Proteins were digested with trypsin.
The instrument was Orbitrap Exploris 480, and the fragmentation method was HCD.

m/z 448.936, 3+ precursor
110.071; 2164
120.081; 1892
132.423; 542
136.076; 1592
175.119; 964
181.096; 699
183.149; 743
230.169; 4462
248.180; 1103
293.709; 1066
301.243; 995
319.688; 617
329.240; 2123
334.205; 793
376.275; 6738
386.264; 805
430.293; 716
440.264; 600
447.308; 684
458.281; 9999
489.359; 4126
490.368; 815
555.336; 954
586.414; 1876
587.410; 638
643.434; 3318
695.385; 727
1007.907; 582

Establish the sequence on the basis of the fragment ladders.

Charge 3+ and m/z 448.936 put the neutral mass of the precursor at 1343.786 Da.

Take water plus a proton (19.018) as the start and read the y series from the C-terminus:
y1 376.275: +357.257 = K(+229.16)
y2 489.359: +113.084 = L/I
y3 586.414: +97.055 = P
y4 643.434: +57.020 = G
From the end of the y ladder to the whole peptide (MH+): 701.36 = a gap that this step does not resolve

The b ions, taken from the N-terminus, build up from a proton (1.007):
b1 329.240: +328.233 = V with the terminal +229.16
b2 458.281: +129.041 = E
b3 555.336: +97.055 = P

Across the two ladders, b 555.336 to the complement of y 643.434: 147.03 = M(+15.99)

Answer: the peptide is [TMT6plex]-VEPM[Oxidation]GPLK[TMT6plex], with calculated mass 1343.789 Da. The steps do not tell L from I, so the letters chosen there are not shown by the ladders.

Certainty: 99%
Fragment annotation:
whole tag: 230.17
y(3)++: 293.71
a(1): 301.24
b(1): 329.24
y(1): 376.28
b(2): 458.28
y(2): 489.36
b(3): 555.34
y(3): 586.41
y(4): 643.43